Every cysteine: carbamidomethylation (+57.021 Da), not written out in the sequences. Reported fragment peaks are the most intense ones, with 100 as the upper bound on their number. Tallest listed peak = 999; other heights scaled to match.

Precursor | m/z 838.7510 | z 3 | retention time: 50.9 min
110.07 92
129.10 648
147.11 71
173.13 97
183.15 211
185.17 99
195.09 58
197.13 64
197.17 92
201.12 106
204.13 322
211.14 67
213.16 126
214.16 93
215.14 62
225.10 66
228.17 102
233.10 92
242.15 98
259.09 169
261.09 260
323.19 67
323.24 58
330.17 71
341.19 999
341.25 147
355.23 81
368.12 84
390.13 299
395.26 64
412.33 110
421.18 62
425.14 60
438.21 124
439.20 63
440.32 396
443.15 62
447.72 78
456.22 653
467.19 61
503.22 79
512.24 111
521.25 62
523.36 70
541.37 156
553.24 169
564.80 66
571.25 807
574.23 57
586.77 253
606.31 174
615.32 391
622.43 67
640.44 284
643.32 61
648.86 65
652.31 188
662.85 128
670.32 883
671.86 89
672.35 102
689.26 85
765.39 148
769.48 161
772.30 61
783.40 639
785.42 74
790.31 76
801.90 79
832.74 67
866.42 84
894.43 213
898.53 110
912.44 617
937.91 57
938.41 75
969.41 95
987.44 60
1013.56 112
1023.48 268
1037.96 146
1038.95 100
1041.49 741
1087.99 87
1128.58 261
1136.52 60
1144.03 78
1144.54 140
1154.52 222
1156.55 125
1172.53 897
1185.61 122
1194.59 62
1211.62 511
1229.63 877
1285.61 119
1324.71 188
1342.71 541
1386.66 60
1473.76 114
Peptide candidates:
* KVLVTVEEDDTIMEELVDN[+0.9840]HGK [near certain]
Mods: deamidation on N19
Chemical formula: C107H176N26O41S
Intensity explained: 89%
Backbone bonds with an ion: 20 of 21
Source protein: N-acetylneuraminate-9-phosphate synthase (NANS, Q9NR45)
Taxon: Homo sapiens
Order taken from the database: K1-V2
Interpreted peaks: 110.07 -> imm(H); 129.10 -> y1-H2O; 147.11 -> y1; 173.13 -> internal VT-CO; 185.17 -> internal VL-CO; 195.09 -> internal HG; 197.13 -> internal TI-H2O; 201.12 -> internal VT; 204.13 -> y2; 211.14 -> b2-NH3; 213.16 -> internal VL; 215.14 -> internal TI; 228.17 -> b2; 233.10 -> internal ME-CO; 259.09 -> internal EE; 261.09 -> internal ME; 323.19 -> y3-H2O; 323.24 -> b3-H2O; 330.17 -> internal TVE; 341.19 -> y3; 341.25 -> b3; 368.12 -> internal DN[+0.9840]H; 390.13 -> internal MEE; 412.33 -> a4; 438.21 -> y4-H2O; 440.32 -> b4; 447.72 -> y8-H2O²⁺; 456.22 -> y4; 467.19 -> internal VDN[+0.9840]H; 503.22 -> internal IMEE; 512.24 -> y9-H2O²⁺; 521.25 -> y9²⁺; 523.36 -> b5-H2O; 541.37 -> b5; 553.24 -> y5-H2O; 564.80 -> b10²⁺; 571.25 -> y5; 586.77 -> y10²⁺; 606.31 -> b11-H2O²⁺; 615.32 -> b11²⁺; 622.43 -> b6-H2O; 640.44 -> b6; 643.32 -> y11²⁺; 652.31 -> y6-H2O; 662.85 -> b12-H2O²⁺; 670.32 -> y6; 671.86 -> b12²⁺; 765.39 -> y7-H2O; 769.48 -> b7; 783.40 -> y7; 801.90 -> b14²⁺; 832.74 -> p-H2O³⁺; 866.42 -> b15²⁺; 894.43 -> y8-H2O; 898.53 -> b8; 912.44 -> y8; 937.91 -> y16²⁺; 938.41 -> y16²⁺ M+1; 987.44 -> y17²⁺; 1013.56 -> b9; 1023.48 -> y9-H2O; 1037.96 -> y18²⁺; 1041.49 -> y9; 1128.58 -> b10; 1144.03 -> y20²⁺; 1144.54 -> y20²⁺ M+1; 1154.52 -> y10-H2O; 1172.53 -> y10; 1211.62 -> b11-H2O; 1229.63 -> b11; 1285.61 -> y11; 1324.71 -> b12-H2O; 1342.71 -> b12; 1386.66 -> y12; 1473.76 -> b13

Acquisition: Source organism: Homo sapiens. Peptides were produced with trypsin as the protease. Ions fragmented via HCD.